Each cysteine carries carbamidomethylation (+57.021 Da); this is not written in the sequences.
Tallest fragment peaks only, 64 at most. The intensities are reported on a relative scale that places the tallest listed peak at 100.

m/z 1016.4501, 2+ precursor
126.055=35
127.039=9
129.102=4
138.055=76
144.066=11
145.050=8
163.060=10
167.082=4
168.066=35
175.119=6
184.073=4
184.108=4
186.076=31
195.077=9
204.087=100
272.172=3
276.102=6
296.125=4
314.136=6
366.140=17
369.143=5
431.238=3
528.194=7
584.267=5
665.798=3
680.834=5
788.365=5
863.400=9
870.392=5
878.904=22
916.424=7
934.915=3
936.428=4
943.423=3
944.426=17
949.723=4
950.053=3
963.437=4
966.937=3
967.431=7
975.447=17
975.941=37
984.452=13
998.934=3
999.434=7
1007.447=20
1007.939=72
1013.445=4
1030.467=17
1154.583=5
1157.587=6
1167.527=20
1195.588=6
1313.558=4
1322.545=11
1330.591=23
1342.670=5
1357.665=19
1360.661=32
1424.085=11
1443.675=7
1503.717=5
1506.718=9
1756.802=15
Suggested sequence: QM[Oxidation]PSEIYHNQNNEQQR (prob. 0.99)
Calculated mass: 2030.8865 Da
Precursor mass error: -0.4 ppm
Cleavages seen: 9 of 15
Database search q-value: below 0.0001
Measured neutral mass: 2030.886 Da
Residues whose order the peaks leave open: Q1-M2, P3-E5, N11-E13
Explained peaks:
y1 175.12
b2 276.10
int PSE-H2O 296.13
int PSE 314.14
y3 431.24
y9 2+ 584.27
y10 2+ 665.80
y6 788.37
y14-NH3 2+ 870.39
y14 2+ 878.90
y7 916.42
y15-H2O 2+ 943.42
precursor-CH4SO 2+ 984.45
precursor-H2O 2+ 1007.45
precursor-NH3 2+ 1007.94
y8-NH3 1013.45
y8 1030.47
y9 1167.53
y10-NH3 1313.56
y10 1330.59
y11 1443.68
y14 1756.80

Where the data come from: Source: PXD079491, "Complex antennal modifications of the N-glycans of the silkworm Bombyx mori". Taxon: Bombyx mori. Conditions of this sample: extract: HILIC glycopeptide enrichment, trypsin in-solution digest. Peptides were generated by digestion with trypsin. The instrument in this experiment was Q Exactive HF; ions were fragmented by HCD.